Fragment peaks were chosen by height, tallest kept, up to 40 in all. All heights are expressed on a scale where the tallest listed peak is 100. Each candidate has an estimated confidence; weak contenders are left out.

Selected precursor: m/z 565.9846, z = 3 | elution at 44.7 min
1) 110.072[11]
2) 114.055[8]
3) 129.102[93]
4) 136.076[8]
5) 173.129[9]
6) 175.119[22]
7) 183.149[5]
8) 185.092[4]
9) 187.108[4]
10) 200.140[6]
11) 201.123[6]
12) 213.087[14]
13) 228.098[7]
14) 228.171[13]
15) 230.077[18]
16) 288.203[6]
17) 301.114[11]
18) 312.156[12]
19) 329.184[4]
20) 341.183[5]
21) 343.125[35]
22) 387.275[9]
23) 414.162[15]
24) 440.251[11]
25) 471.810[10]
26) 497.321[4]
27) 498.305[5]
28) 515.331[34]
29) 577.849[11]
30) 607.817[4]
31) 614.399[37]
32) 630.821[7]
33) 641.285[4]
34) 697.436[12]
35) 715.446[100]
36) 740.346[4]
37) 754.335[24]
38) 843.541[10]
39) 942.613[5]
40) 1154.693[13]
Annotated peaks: y1 +R at 175.119, y2 +L at 288.203, y3 +V at 387.275, y4 +Q at 515.331, y5 +V at 614.399, y6 +T at 715.446, y7 +K at 843.541, y8 +V at 942.613, y8²⁺ at 471.810, y10 +PD at 1154.693, y10²⁺ at 577.849, b1 +[Acetyl]-A at 114.055, b2 +N at 228.098, b3 +D at 343.125, b4 +A at 414.162, b7 +KPD at 754.335, y4-H2O at 497.321, y4-NH3 at 498.305, y6-H2O at 697.436, internal-TV-CO at 173.129, internal-PD-CO at 185.092, internal-AK at 200.140, internal-TV at 201.123, internal-PD at 213.087, internal-VK at 228.171, internal-ND at 230.077, internal-NDA at 301.114, internal-PDV at 312.156, internal-TVQ at 329.184, internal-KPD at 341.183, internal-KPDV at 440.251
First choice: [Acetyl]-ANDAKPDVKTVQVLR (prob. 99%)
Elemental formula: C73H126N22O24
Theoretical neutral mass: 1694.9315 Da
Matched intensity: 78%
Bond coverage: 13 of 14
Stretches of unproven order: P6-D7

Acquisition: The sample under study is from Homo sapiens. Fragmentation was done with HCD.